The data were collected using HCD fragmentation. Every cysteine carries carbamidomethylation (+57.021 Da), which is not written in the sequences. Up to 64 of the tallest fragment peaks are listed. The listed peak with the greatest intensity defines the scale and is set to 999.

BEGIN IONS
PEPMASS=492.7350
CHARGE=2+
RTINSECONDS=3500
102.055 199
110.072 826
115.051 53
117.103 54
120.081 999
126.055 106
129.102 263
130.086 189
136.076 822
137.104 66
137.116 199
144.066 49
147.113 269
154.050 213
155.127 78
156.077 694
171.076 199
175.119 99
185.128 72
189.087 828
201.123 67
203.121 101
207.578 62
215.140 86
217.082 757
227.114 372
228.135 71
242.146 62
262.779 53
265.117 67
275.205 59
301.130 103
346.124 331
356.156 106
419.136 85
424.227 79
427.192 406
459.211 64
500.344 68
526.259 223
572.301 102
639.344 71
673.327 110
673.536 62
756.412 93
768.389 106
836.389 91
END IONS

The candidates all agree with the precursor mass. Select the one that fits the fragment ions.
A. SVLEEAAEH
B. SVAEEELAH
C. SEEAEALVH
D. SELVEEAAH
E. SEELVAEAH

Choice E, SEELVAEAH. Matched b and y ions: 3 for A, 2 for B, 5 for C, 5 for D and 10 for E.

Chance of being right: 0.99
Interpreted peaks: [(156.077, "y1"), (227.114, "y2"), (356.156, "y3"), (427.192, "y4"), (526.259, "y5"), (639.344, "y6"), (768.389, "y7"), (217.082, "b2"), (346.124, "b3"), (459.211, "b4"), (189.087, "a2"), (102.055, "immonium E"), (110.072, "immonium H")]